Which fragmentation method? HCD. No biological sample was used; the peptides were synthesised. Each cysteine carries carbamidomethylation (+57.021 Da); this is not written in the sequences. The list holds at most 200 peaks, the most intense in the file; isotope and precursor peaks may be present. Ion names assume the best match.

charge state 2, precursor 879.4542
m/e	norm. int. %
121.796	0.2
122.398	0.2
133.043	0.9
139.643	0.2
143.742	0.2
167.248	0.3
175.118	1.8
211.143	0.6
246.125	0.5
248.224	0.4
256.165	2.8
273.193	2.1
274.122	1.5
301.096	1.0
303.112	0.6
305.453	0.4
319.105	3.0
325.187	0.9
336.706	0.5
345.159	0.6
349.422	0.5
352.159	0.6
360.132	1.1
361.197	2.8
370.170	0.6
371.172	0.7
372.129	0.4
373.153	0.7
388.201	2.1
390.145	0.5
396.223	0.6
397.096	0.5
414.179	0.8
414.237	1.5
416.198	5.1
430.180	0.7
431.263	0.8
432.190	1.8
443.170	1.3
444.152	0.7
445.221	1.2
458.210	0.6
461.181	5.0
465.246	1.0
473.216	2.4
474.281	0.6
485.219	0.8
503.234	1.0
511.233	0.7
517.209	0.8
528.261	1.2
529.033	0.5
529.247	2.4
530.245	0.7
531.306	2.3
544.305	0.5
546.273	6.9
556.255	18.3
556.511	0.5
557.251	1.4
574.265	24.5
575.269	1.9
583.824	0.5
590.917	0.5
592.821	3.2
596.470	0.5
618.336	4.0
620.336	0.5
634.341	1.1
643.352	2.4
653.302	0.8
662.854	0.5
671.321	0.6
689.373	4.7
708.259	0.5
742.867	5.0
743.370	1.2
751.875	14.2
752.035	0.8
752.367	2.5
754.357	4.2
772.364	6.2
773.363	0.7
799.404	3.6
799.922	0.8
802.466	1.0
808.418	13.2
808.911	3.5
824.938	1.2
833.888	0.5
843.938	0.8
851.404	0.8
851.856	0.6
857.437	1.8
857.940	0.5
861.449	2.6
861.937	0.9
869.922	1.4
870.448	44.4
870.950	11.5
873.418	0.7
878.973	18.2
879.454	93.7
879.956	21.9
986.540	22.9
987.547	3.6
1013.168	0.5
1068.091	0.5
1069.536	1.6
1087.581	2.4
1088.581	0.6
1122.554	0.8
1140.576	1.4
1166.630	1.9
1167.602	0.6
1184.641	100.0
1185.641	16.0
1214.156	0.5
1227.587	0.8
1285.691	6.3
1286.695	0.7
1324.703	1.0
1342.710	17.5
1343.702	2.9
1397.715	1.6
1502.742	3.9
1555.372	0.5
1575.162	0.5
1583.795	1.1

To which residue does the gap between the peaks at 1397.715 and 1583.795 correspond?
They sit 186.080 apart, and that matches tryptophan (W) (residue mass 186.079).

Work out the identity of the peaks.
175.118 y1 +R, 361.197 y2 +W, 474.281 y3 +L, 531.306 y4 +G, 618.336 y5 +S, 689.373 y6 +A, 802.466 y7 +L, 986.540 y9 +PS, 1087.581 y10 +T, 544.305 y10(2+), 1184.641 y11 +P, 592.821 y11(2+), 1285.691 y12 +T, 643.352 y12(2+), 1342.710 y13 +G, 1502.742 y14 +C, 751.875 y14(2+), 808.418 y15(2+) +L, 843.938 y16(2+) +A, 256.165 b3 +AAL, 416.198 b4 +C, 473.216 b5 +G, 574.265 b6 +T, 671.321 b7 +P, 772.364 b8 +T, 1069.536 b11 +PSL, 1140.576 b12 +A, 1227.587 b13 +S, 1397.715 b15 +GL, 1583.795 b16 +W, 1166.630 y11-H2O, 1167.602 y11-NH3, 583.824 y11-H2O(2+), 634.341 y12-H2O(2+), 1324.703 y13-H2O, 662.854 y13-H2O(2+), 742.867 y14-H2O(2+), 799.404 y15-H2O(2+), 556.255 b6-H2O, 653.302 b7-H2O, 754.357 b8-H2O, 851.404 b9-H2O, 1122.554 b12-H2O, 388.201 a4, 445.221 a5, 546.273 a6, 870.448 p-H2O(2+), 879.454 p(2+), 246.125 internal LC-CO, 274.122 internal LC, 301.096 internal CGT-H2O, 319.105 internal CGT, 345.159 internal ALC, 432.190 internal LCGT, 133.043 Imm-C(cam), 575.269 b6 13C, 743.370 y14-H2O(2+) 13C, 773.363 b8 13C, 870.950 p-H2O(2+) 13C, 879.956 p(2+) 13C, 987.547 y9 13C, 1088.581 y10 13C, 1185.641 y11 13C, 1286.695 y12 13C, 1343.702 y13 13C

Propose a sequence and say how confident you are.
AALCGTPTPSLASGLWR (99%)

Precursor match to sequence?
The m/z calculates to 879.4538, so the error is +0.5 ppm.

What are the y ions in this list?
y1, y2, y3, y4, y5, y6, y7, y9, y10, y11, y12, y13, y14, y15 and y16.